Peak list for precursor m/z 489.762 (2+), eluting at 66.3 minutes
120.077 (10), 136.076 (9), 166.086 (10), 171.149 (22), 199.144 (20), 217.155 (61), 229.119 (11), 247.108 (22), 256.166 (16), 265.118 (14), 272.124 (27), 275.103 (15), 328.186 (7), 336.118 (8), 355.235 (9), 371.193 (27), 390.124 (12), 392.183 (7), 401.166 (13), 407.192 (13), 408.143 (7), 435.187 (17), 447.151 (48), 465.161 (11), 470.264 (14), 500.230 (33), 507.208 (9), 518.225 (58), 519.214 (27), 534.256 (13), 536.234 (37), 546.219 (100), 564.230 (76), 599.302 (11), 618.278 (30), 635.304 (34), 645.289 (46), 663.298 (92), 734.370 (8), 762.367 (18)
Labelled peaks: 217.16 is y2; 408.14 is b3; 465.16 is b4; 564.23 is b5; 663.30 is b6; 762.37 is b7; 199.14 is y2-H2O; 275.10 is b2-H2O; 447.15 is b4-H2O; 546.22 is b5-H2O; 645.29 is b6-H2O; 265.12 is a2; 536.23 is a5; 635.30 is a6; 734.37 is a7; 256.17 is int GVV; 272.12 is int DGV; 336.12 is int YDG; 355.24 is int GVVV; 371.19 is int DGVV; 435.19 is int YDGV; 136.08 is Imm-Y
Ranking:
- EYDGVVVVV (prob. 0.99)
Modifications: none | Intensity explained: 68% | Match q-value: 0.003 | Source protein: NADH-ubiquinone oxidoreductase chain 6 (MT-ND6, P03923) | Position in protein: 108-116 | Organism: Homo sapiens | Stretches of unproven order: E1-D3

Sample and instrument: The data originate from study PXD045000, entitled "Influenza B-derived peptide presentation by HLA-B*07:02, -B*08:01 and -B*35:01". The sample is from Homo sapiens. Experimental condition: strain: C1R.B*35:01; material: B-lymphoblastoid cells; genotype: transfected with HLA-B*35:01; treatment: uninfected; extract: HLA class I peptides immunopurified with W6/32 antibody; fraction: pool 2. These are peptides measured without any protease digest. Instrument used: Q Exactive.